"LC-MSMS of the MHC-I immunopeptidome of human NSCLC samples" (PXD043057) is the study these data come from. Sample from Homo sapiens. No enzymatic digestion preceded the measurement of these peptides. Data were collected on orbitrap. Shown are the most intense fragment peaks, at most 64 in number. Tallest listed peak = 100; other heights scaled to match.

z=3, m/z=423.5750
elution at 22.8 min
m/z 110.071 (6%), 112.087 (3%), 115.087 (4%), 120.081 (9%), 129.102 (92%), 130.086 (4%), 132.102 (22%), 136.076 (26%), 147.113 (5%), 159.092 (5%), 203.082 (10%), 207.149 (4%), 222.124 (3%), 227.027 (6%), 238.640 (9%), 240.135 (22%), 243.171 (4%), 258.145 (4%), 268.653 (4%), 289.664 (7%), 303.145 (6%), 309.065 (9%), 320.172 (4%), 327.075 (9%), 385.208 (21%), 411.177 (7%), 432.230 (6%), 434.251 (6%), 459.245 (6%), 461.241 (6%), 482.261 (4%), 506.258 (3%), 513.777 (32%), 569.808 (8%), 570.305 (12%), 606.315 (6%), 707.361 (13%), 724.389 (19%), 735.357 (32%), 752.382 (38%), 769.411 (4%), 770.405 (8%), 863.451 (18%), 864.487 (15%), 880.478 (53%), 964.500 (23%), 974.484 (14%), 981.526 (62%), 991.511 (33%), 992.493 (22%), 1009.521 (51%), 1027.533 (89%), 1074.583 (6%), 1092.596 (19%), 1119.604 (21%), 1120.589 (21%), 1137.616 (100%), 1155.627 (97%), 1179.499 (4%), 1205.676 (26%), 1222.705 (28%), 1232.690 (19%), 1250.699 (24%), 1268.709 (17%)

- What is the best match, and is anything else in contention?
  YRRFEKEKL - almost certain

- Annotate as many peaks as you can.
  y1: 132.102
b2: 320.172
b3^2: 238.640
b5: 752.382
b6: 880.478
b7: 1009.521
b8: 1137.616
y2-17: 243.171
b2-17: 303.145
b3-17: 459.245
b4-17: 606.315
b5-17: 735.357
b6-17: 863.451
b6-17^2: 432.230
b7-18: 991.511
b7-17: 992.493
b8-18: 1119.604
b8-17: 1120.589
a5: 724.389
a7: 981.526
precursor: 1268.709
immonium R-17: 112.087
immonium F: 120.081
immonium Y: 136.076

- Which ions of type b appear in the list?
  b2, b3, b5, b6, b7 and b8.

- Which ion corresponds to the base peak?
  The peak at m/z 1137.616 belongs to b8, i.e. the first 8 residues (YRRFEKEK), charge 1+.

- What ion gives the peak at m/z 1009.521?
  The ion observed at m/z 1009.521 is b7. It represents the first 7 residues (YRRFEKE), charge 1+.

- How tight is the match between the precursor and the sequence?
  Theoretical m/z 423.5752; mass error -0.4 ppm.